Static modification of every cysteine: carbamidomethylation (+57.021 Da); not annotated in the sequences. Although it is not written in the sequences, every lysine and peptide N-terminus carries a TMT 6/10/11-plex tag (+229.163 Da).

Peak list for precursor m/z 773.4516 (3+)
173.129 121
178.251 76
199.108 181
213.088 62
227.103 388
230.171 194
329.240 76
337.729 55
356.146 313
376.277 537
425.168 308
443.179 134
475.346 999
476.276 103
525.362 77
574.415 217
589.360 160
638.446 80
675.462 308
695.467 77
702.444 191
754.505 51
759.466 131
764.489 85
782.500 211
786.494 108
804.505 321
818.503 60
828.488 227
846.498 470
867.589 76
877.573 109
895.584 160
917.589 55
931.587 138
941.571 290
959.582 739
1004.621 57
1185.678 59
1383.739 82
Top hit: VM[Oxidation]LIGSLPEESIETVVK
Estimated confidence: almost certain, 99%
Could also be: -
Mods: oxidation on M2
Error: +4.7 ppm
Matched intensity: 88%
Protein's organism: Desulfitobacterium hafniense
Measured neutral mass: 2317.333 Da
Peak annotations: 376.277 is y_1, 475.346 is y_2, 574.415 is y_3, 675.462 is y_4, 804.505 is y_5, 917.589 is y_6, 1004.621 is y_7, 329.240 is b_1, 476.276 is b_2, 589.360 is b_3, 702.444 is b_4, 759.466 is b_5, 846.498 is b_6, 959.582 is b_7, 1185.678 is b_9, 786.494 is y_5-H2O, 525.362 is b_3-CH4SO, 638.446 is b_4-CH4SO, 695.467 is b_5-CH4SO, 782.500 is b_6-CH4SO, 828.488 is b_6-H2O, 895.584 is b_7-CH4SO, 941.571 is b_7-H2O, 1383.739 is b_11-H2O, 818.503 is a_6, 931.587 is a_7, 199.108 is int. PE-CO, 227.103 is int. PE, 356.146 is int. PEE, 443.179 is int. PEES, 230.171 is tag ion

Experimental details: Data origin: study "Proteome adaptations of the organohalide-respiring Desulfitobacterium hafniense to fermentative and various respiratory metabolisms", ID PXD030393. Source organism: Desulfitobacterium hafniense DCB-2. enzyme=trypsin. Fragmentation was carried out by HCD, with Orbitrap Fusion Lumos as the instrument.